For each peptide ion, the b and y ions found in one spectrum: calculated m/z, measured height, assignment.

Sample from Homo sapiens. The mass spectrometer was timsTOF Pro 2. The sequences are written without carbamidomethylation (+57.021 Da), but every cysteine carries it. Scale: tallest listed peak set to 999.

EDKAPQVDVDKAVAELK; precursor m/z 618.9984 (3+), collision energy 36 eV
444.209[999] b4, 541.262[557] b5, 593.838[745] y11^2+
630.382[917] y6, 706.393[745] y13^2+, 733.878[712] b14^2+
741.912[696] y14^2+, 758.477[794] y7, 768.389[622] b7
798.399[352] b15^2+, 863.473[459] y16^2+, 873.504[663] y8
883.416[377] b8, 972.572[631] y9, 982.484[147] b9
1087.599[802] y10, 1097.511[410] b10, 1186.668[90] y11
1411.779[82] y13

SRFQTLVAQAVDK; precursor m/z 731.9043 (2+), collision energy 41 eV
262.140[767] y2, 361.208[999] y3, 432.245[583] y4
620.315[328] b5, 631.341[384] y6, 730.409[344] y7
733.399[496] b6, 843.493[440] y8, 903.505[695] b8
944.541[368] y9, 1102.600[336] b10, 1201.669[344] b11

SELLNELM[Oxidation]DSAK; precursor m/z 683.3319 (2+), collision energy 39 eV
217.082[490] b2, 330.166[636] b3, 420.209[471] y4
443.250[490] b4, 557.293[286] b5, 567.244[509] y5
680.328[547] y6, 686.336[356] b6, 809.371[643] y7
923.414[999] y8, 1036.498[414] y9, 1061.482[414] b9
1149.582[305] y10

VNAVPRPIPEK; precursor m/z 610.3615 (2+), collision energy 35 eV
285.156[331] b3, 373.208[583] y3, 384.224[305] b4
583.345[216] y5, 836.499[999] y7, 847.515[279] b8
935.567[347] y8, 1006.604[520] y9, 1073.610[273] b10
1120.647[137] y10

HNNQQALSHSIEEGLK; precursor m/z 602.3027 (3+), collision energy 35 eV
366.152[405] b3, 403.699[128] b7^2+, 456.743[668] y8^2+
494.211[310] b4, 500.259[466] y9^2+, 515.744[641] b9^2+
575.304[682] y5, 592.320[695] y11^2+, 615.802[560] b11^2+
622.269[290] b5, 656.349[398] y12^2+, 680.324[722] b12^2+
688.388[425] y6, 693.306[398] b6, 720.378[324] y13^2+
744.845[999] b13^2+, 773.356[635] b14^2+, 775.420[655] y7
777.400[729] y14^2+, 806.390[344] b7, 893.422[324] b8
912.479[405] y8, 999.511[391] y9, 1030.481[452] b9
1112.595[169] y10, 1183.632[67] y11

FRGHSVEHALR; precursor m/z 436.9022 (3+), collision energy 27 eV
293.148[766] b5^2+, 304.177[280] b2, 313.174[999] y5^2+
342.682[719] b6^2+, 359.240[616] y3, 361.198[397] b3
362.709[253] y6^2+, 407.204[513] b7^2+, 475.733[739] b8^2+
496.299[630] y4, 498.257[800] b4, 503.265[547] y9^2+
511.252[554] b9^2+, 581.315[622] y10^2+, 585.289[438] b5
625.342[999] y5, 684.358[445] b6, 724.410[438] y6
811.442[500] y7, 813.400[630] b7

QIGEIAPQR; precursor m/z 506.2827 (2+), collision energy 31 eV
242.150[915] b2, 400.230[873] y3, 471.267[999] y4
584.352[694] y5, 713.394[641] y6, 770.416[925] y7
883.500[568] y8

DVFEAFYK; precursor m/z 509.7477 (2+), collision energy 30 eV
457.245[707] y3, 491.214[606] b4, 528.282[651] y4
657.324[999] y5, 709.319[662] b6, 804.393[864] y6

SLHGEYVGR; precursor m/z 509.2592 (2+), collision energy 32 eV
331.209[211] y3, 338.182[415] b3, 395.204[179] b4
494.272[279] y4, 524.246[186] b5, 623.315[326] y5
680.336[999] y6, 687.310[143] b6, 786.378[415] b7
817.395[766] y7, 843.400[193] b8, 930.479[93] y8

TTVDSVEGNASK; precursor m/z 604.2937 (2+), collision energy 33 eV
203.103[71] b2, 302.171[393] b3, 305.182[551] y3
476.246[362] y5, 605.289[999] y6, 704.357[205] y7
791.389[71] y8, 906.416[928] y9, 974.443[173] b10
1005.485[637] y10

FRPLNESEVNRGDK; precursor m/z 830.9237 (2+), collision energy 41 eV
589.305[964] y5, 688.374[813] y6, 757.399[999] b6
817.416[116] y7, 904.448[755] y8, 1033.491[244] y9

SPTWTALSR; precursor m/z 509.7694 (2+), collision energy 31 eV
286.140[849] b3, 375.235[359] y3, 446.272[627] y4
472.219[496] b4, 547.320[731] y5, 573.267[359] b5
733.399[999] y6, 834.447[470] y7, 844.420[163] b8

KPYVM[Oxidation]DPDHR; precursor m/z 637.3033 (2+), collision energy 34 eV
312.178[989] y2, 488.287[383] b4, 524.258[646] y4
635.322[333] b5, 639.284[979] y5, 750.349[827] b6
786.320[232] y6, 885.388[454] y7, 962.429[999] b8
1048.452[252] y8, 1099.488[626] b9, 1145.504[212] y9